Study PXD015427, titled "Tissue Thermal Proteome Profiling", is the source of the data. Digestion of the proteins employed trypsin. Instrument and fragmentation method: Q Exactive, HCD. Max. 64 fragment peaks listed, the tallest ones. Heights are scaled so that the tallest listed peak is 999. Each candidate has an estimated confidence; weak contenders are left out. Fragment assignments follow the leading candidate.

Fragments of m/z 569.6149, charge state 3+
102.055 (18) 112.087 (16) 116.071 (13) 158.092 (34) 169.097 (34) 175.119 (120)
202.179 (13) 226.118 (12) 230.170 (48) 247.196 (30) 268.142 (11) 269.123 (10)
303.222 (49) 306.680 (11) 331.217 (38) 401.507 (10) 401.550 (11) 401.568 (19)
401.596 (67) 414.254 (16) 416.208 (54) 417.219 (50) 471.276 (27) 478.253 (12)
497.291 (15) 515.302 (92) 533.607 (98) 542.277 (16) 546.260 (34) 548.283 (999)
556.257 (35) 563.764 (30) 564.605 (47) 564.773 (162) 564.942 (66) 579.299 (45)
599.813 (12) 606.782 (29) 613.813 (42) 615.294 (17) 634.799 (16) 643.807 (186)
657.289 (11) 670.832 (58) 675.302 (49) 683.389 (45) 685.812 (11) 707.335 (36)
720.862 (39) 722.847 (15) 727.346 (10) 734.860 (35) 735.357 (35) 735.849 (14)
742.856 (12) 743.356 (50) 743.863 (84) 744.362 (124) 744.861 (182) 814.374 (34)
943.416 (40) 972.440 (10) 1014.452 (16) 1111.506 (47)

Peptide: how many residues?
12 residues in total.

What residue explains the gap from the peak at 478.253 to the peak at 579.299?
Between the peaks lies a gap of 101.046, matching threonine (T), for which the residue mass is 101.048.

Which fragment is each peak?
y1 +R 175.119
y3 +NQ 417.219
y4 +E 546.260
y5 +E 675.302
y6^2+ +R 416.208
y9^2+ +PAE 564.773
y10^2+ +T 615.294
b1 +[TMT6plex]-T 331.217
b2 +M[Oxidation] 478.253
b3 +T 579.299
y1-NH3 158.092
y5-H2O 657.289
y6-NH3 814.374
y7-NH3 943.416
y8-NH3 1014.452
y9-NH3 1111.506
y9-NH3^2+ 556.257
y10-NH3^2+ 606.782
b2-CH4SO 414.254
b3-CH4SO 515.302
b5-CH4SO 683.389
a1 303.222
parent-CH4SO^3+ 548.283
imm. E 102.055
imm. R-NH3 112.087
cleaved tag 230.170

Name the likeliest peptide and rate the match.
[TMT6plex]-TM[Oxidation]TPAEREENQR [99%]

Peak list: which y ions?
y1, y3, y4, y5, y6, y9 and y10.

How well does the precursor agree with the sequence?
Since the calculated m/z is 569.6158, the error works out to -1.6 ppm.

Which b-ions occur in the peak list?
b1, b2 and b3.

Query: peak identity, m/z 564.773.
That peak, m/z 564.773, is y9^2+: the last 9 residues (PAEREENQR), charge 2+.